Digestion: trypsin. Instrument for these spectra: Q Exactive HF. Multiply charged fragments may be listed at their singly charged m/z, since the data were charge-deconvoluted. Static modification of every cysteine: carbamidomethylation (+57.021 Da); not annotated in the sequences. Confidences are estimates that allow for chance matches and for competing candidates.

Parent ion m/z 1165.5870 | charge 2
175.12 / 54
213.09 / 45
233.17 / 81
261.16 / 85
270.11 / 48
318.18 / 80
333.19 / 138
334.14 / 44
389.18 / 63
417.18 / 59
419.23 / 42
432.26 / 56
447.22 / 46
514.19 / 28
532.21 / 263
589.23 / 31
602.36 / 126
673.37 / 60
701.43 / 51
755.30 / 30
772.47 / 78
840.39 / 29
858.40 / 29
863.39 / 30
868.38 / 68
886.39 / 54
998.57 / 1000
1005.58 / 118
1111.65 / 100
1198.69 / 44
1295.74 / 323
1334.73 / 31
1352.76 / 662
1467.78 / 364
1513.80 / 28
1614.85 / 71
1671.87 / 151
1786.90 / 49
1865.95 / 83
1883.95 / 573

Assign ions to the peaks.
175.12 [y1], 333.19 [y3], 432.26 [y4], 602.36 [y6], 701.43 [y7], 772.47 [y8], 998.57 [y10], 1111.65 [y11], 1198.69 [y12], 1295.74 [y13], 1352.76 [y14], 1467.78 [y15], 1614.85 [y16], 1671.87 [y17], 1786.90 [y18], 1883.95 [y19], 261.16 [b2], 318.18 [b3], 447.22 [b4], 863.39 [b8], 1334.73 [y14-H2O], 1865.95 [y19-H2O], 233.17 [a2], 419.23 [a4], 213.09 [int PD], 270.11 [int PDG], 334.14 [int FGE], 417.18 [int PDGF], 532.21 [int PDGFD], 589.23 [int PDGFDG]

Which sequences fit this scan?
IFGEPDGFDGPSLPEAVVAVSAR
Match probability: 0.99
Lower-ranked matches: nothing close

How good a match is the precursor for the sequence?
A theoretical m/z of 1165.5868 puts the error at +0.2 ppm.

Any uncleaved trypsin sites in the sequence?
No site was missed.

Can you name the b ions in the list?
b2, b3, b4 and b8.